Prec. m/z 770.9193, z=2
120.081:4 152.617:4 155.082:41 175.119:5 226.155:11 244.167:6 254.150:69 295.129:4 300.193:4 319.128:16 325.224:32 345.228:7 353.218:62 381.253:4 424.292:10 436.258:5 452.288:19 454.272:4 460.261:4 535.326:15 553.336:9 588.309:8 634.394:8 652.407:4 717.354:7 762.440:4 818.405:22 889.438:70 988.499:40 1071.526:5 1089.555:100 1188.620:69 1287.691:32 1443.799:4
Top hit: PGVVVTVATEQDVAR
Confidence in the match: firm
Alternatives: none
Elemental formula: C66H113N19O23
Calculated monoisotopic mass: 1539.8257 Da
Precursor error: -1.1 ppm
Taxon: Aspergillus oryzae
Order not fixed by the main ion series: Q11-D12, V13-A14
Assigned peaks: b(2) at 155.082, y(1) at 175.119, a(3) at 226.155, b(3) at 254.150, internal-VVT at 300.193, a(4) at 325.224, y(3) at 345.228, b(4) at 353.218, a(5) at 424.292, b(5) at 452.288, b(6)-H2O at 535.326, b(6) at 553.336, y(5) at 588.309, b(7)-H2O at 634.394, b(7) at 652.407, y(6) at 717.354, y(7) at 818.405, y(8) at 889.438, y(9) at 988.499, y(10) at 1089.555, y(11) at 1188.620, y(12) at 1287.691, y(14) at 1443.799

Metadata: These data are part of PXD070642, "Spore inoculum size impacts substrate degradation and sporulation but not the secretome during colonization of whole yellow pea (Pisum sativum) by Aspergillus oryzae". The study's record names Lathyrus oleraceus and Aspergillus oryzae RIB40. Sample conditions: material: aqueous extract of colonized pea; time: 7 days; medium: whole yellow pea (solid-state fermentation). Proteins were digested with trypsin. The data come from Orbitrap Exploris 480.